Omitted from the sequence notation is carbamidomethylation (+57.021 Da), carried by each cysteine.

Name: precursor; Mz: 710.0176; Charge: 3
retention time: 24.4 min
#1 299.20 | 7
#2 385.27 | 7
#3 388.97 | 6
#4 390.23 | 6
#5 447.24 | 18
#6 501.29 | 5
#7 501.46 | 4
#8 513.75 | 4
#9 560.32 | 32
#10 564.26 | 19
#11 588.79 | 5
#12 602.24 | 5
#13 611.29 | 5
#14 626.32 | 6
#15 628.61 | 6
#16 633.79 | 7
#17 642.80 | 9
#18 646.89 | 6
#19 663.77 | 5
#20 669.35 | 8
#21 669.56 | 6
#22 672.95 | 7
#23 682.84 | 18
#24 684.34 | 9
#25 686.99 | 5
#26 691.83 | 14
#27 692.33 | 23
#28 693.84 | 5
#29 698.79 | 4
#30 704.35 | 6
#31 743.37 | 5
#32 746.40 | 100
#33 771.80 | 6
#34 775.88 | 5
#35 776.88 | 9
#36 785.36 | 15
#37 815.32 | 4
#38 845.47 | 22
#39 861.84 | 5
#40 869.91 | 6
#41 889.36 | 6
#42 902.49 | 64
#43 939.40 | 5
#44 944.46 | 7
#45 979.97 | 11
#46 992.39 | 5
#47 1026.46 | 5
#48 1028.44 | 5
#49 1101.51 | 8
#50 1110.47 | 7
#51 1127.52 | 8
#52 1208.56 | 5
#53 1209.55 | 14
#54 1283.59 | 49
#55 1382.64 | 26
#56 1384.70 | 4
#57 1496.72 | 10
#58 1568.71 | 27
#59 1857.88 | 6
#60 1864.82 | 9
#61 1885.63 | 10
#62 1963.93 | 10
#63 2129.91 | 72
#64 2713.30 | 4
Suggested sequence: VASEGSHGETATVGVWIGAGSR
How sure: strong
Formula: C90H142N28O32
Share of listed intensity explained: 55%
Bond coverage: 8 of 21
Stretches of unproven order: V1-A11, A19-R22
Fragment assignments: y(5) 447.24, y(10)++ 501.29, y(6) 560.32, b(12)++ 564.26, b(15)-H2O++ 682.84, b(15)++ 691.83, b(15)++ iso1 692.33, precursor-NH3+++ 704.35, y(7) 746.40, b(16)-H2O++ 775.88, y(8) 845.47, b(18)++ 869.91, y(9) 902.49, b(11) 1026.46, b(12) 1127.52, b(13)-H2O 1208.56, b(14) 1283.59, b(15) 1382.64, b(16) 1568.71

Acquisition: The sample was taken from Phytophthora nicotianae. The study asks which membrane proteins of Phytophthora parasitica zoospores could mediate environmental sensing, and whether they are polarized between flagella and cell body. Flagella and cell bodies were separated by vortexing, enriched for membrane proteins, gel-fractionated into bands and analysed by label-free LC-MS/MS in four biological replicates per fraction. Protease for the digest: trypsin. Source instrument: timsTOF Pro.